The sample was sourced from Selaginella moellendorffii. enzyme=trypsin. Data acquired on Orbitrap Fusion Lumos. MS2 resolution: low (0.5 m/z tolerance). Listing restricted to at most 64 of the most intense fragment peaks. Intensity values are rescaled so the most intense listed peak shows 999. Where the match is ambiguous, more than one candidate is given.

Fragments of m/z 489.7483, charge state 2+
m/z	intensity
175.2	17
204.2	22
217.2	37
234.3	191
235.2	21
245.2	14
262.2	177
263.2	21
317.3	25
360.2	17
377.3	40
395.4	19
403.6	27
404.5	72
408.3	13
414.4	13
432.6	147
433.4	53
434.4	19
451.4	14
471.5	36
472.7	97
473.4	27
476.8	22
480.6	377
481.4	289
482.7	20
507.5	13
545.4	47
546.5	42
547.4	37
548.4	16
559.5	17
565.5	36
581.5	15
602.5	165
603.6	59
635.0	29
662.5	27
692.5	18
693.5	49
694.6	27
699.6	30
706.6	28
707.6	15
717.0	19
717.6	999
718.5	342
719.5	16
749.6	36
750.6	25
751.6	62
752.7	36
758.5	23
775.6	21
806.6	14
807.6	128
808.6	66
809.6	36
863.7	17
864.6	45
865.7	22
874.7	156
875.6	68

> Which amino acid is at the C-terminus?
Lysine [K].

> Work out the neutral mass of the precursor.
Applying (m/z − 1.00728) × 2 yields 977.482 Da.

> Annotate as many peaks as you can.
204.2,y2 +GK
317.3,y3 +L
545.4,y5 +LD
602.5,y6 +G
717.6,y7 +D
864.6,y8 +F
262.2,b2 +NF
377.3,b3 +D
547.4,b5 +GL
662.5,b6 +D
775.6,b7 +L
699.6,y7-H2O
758.5,b7-NH3
234.3,a2
480.6,prec-H2O^2
548.4,b5 13C
603.6,y6 13C
718.5,y7 13C
865.7,y8 13C

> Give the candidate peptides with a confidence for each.
NFDGLDLGK, very high, 99%

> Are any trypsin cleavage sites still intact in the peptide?
No.

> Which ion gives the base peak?
Ion: y7. m/z: 717.6. Corresponds to the last 7 residues (DGLDLGK), charge 1+.

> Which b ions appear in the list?
b2, b3, b5, b6 and b7.

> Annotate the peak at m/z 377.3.
mz=377.3; ion=b3; description=the first 3 residues (NFD), charge 1+